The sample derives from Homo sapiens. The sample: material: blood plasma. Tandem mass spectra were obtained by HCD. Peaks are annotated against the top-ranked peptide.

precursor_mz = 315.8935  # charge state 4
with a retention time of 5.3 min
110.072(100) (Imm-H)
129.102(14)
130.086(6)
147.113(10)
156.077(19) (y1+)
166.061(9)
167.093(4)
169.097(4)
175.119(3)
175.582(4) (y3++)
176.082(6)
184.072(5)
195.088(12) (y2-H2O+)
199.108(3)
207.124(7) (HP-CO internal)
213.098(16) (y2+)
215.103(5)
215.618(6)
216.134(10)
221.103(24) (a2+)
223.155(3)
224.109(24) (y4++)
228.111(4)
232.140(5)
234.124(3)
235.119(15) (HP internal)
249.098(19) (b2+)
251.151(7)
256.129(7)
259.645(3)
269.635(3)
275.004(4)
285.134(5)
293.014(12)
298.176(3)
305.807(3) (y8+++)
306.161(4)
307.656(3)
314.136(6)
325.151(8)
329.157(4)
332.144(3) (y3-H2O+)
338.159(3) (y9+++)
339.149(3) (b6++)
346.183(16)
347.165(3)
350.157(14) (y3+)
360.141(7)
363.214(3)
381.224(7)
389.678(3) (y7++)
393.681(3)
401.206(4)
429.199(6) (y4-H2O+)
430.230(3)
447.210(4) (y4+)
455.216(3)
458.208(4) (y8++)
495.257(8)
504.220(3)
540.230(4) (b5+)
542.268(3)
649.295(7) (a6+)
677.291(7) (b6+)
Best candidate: [-17.0265]-QHPHGHHPHGH [99%]
PTMs: cyclisation to pyroglutamate on the N-terminus
Cleavages seen: 9 of 10
Protein match: Histidine-rich glycoprotein (HRG, P04196)
Protein positions: 379-389
Measured neutral mass: 1259.545 Da